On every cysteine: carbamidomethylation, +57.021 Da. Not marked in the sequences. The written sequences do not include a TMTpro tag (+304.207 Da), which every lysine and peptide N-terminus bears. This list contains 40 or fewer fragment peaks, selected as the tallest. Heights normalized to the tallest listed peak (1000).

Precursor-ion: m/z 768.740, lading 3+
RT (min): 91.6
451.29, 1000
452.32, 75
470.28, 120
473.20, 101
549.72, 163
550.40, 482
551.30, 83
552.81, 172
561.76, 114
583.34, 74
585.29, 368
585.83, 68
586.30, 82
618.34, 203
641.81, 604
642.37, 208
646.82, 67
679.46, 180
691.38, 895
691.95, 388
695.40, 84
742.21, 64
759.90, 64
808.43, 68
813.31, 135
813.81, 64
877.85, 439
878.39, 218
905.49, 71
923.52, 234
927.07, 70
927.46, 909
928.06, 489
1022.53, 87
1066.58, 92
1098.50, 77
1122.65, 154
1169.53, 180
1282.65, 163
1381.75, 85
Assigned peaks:
| m/z | ion |
|---|---|
| 451.29 | y1 |
| 550.40 | y2 |
| 679.46 | y3 |
| 808.43 | y4 |
| 923.52 | y5 |
| 1022.53 | y6 |
| 583.34 | b2 |
| 1098.50 | b7 |
| 549.72 | b7(2+) |
| 1169.53 | b8 |
| 585.29 | b8(2+) |
| 1282.65 | b9 |
| 641.81 | b9(2+) |
| 1381.75 | b10 |
| 691.38 | b10(2+) |
| 813.31 | b12(2+) |
| 877.85 | b13(2+) |
| 927.46 | b14(2+) |
| 905.49 | y5-H2O |
| 642.37 | a3 |
| 452.32 | y1+i |
| 551.30 | y2+i |
Match: DYSEEVAALVDEEVK, 0.99
Modified residues: only the fixed ones; Molecular formula: C89[13C]14H164N18[15N]4O36; Theoretical neutral mass: 2303.2030 Da; Explained intensity: 72%; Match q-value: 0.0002; Protein: ATP-dependent zinc metalloprotease FtsH (ftsH, A0ABY3WJ13); Protein positions: 553-567; Taxon: Streptomyces formicae

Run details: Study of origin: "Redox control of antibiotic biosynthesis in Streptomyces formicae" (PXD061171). The sample derives from Streptomyces formicae. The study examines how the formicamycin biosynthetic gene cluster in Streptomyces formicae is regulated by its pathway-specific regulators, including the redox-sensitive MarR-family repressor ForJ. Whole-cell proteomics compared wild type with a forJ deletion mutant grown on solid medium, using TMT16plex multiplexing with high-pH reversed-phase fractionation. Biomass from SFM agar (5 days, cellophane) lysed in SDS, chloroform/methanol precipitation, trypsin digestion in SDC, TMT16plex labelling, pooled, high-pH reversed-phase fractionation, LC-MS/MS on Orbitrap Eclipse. Sample details: material: whole-cell biomass; medium: SFM agar; time: 5 days growth. The proteins had been digested by trypsin. Instrument: Orbitrap Eclipse (fragmentation by CID). Fragments were measured at unit resolution, so match them within 0.5 m/z.